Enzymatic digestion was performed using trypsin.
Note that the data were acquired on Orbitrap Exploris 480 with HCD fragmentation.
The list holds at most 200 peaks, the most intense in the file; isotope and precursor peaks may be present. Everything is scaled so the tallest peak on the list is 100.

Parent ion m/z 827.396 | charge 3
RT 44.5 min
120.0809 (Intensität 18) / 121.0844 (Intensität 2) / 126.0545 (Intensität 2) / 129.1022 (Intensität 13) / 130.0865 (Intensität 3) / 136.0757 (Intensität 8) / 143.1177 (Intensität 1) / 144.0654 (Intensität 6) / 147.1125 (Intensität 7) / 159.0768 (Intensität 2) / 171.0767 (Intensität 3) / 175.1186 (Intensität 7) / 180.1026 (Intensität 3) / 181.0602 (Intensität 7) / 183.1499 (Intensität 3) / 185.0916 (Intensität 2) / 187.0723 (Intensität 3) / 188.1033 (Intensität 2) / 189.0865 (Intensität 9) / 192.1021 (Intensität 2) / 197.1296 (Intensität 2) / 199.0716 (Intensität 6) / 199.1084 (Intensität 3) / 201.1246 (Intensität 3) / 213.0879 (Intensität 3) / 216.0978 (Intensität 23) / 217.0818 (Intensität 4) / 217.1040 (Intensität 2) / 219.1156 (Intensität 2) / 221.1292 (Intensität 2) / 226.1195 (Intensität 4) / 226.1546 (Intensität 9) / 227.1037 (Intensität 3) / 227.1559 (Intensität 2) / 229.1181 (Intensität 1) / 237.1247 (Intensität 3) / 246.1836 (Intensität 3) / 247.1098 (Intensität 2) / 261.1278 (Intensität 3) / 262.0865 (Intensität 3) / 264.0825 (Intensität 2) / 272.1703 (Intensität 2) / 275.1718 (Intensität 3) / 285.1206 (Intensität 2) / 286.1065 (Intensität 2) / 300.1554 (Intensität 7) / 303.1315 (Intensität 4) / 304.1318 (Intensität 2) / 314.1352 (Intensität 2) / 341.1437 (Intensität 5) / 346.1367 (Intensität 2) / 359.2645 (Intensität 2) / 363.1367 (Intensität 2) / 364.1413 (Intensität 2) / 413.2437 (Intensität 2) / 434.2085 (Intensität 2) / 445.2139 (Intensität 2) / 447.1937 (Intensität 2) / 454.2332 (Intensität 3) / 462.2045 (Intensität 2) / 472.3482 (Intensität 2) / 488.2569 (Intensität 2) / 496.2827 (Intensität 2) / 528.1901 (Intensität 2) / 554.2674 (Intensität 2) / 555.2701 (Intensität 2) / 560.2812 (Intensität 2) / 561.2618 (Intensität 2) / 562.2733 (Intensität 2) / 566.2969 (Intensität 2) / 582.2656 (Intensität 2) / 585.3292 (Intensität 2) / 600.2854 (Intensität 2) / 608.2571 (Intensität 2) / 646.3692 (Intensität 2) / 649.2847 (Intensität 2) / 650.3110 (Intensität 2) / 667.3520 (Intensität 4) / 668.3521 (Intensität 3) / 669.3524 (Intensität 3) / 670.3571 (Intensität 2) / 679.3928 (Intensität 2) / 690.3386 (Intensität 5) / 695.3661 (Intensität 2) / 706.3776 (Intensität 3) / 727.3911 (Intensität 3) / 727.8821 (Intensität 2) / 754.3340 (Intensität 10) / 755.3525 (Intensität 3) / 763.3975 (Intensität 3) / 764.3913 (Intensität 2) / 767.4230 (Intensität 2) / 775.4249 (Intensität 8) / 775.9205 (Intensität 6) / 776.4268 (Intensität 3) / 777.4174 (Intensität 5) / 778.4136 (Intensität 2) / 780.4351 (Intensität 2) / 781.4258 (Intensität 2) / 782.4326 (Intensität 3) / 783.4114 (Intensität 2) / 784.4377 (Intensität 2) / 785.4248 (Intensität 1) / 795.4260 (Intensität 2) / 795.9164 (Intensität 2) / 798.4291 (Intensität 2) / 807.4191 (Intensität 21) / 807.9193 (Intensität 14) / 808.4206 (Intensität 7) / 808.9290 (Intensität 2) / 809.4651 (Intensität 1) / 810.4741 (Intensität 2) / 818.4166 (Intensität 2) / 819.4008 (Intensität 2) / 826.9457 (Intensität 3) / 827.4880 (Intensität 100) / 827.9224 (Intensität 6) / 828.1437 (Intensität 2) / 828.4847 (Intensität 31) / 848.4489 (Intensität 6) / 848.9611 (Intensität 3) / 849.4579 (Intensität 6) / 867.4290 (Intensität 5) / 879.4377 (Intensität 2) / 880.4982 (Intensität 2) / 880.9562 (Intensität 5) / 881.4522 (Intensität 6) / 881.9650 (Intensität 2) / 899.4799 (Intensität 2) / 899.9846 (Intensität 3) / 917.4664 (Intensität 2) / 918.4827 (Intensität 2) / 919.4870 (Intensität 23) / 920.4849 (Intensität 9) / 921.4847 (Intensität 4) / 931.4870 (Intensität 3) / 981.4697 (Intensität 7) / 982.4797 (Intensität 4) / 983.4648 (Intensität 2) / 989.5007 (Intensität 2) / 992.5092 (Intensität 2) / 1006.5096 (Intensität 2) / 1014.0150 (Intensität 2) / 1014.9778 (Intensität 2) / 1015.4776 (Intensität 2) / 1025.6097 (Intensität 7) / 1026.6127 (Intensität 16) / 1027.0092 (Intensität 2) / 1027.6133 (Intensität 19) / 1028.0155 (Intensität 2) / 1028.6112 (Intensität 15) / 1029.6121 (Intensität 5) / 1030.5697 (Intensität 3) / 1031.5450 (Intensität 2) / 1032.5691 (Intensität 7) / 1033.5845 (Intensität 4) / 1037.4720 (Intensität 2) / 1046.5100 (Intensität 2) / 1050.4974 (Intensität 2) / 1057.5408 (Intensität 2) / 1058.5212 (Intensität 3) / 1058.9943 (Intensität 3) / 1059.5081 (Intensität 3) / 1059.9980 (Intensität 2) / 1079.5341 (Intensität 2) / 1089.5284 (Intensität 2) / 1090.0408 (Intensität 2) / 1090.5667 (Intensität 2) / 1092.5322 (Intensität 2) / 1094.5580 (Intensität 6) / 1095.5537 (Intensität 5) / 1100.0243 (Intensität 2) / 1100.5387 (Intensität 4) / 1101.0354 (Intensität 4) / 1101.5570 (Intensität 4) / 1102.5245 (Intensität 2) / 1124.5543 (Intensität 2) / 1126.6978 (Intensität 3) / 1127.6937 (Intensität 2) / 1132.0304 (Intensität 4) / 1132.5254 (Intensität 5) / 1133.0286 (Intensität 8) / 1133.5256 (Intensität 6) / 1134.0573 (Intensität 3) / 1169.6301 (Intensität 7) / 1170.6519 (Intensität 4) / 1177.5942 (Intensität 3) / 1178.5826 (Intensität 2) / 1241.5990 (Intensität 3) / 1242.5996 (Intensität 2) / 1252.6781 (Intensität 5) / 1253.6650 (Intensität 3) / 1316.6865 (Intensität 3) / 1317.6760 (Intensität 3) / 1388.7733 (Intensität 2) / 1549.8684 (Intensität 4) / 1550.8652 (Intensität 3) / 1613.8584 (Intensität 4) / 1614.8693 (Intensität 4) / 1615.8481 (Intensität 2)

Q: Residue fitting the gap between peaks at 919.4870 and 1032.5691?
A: Observed difference: 113.0821. Matching residue: leucine or isoleucine (L/I). Residue mass: 113.0841.

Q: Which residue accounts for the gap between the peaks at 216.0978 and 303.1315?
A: Observed 87.0337, residue mass 87.0320, matched to serine (S).

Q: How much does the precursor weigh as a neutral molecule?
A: The calculation (m/z − 1.00728) × 3 returns 2479.166 Da.

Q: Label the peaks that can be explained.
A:
y1: 175.12
y6: 706.38
y7: 777.42
y8: 848.45
y9: 919.49
y10: 1032.57
y11: 1169.63
y11²⁺: 585.33
y12: 1316.69
y15: 1613.86
y15²⁺: 807.42
y16²⁺: 880.96
y17²⁺: 931.49
y20²⁺: 1089.53
y21²⁺: 1133.03
b2: 216.10
b3: 303.13
y12-NH3²⁺: 650.31
y15-CH4SO²⁺: 775.42
y15-H2O²⁺: 798.43
y16-CH4SO²⁺: 848.96
y17-CH4SO²⁺: 899.48
y21-NH3²⁺: 1124.55
b2-NH3: 199.07
b3-H2O: 285.12
b3-NH3: 286.11
b20-H2O²⁺: 1050.50
a2: 188.10
internal-PTVM[Oxidation]: 445.21
immonium F: 120.08
immonium F 13C: 121.08
y15-CH4SO²⁺ 13C: 775.92
y15-CH4SO²⁺ 13C2: 776.43
y7 13C: 778.41
y15²⁺ 13C: 807.92
y15²⁺ 13C2: 808.42
y15²⁺ 13C3: 808.93
y8 13C: 849.46
y16²⁺ 13C: 881.45
y17-CH4SO²⁺ 13C: 899.98
y9 13C: 920.48
y9 13C2: 921.48
y21²⁺ 13C: 1133.53
y15 13C: 1614.87

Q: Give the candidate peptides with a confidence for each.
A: SQSSNDTFPTVM[Oxidation]HIAAATEITSR [0.99]

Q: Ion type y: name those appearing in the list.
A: y1, y6, y7, y8, y9, y10, y11, y12, y15, y16, y17, y20 and y21.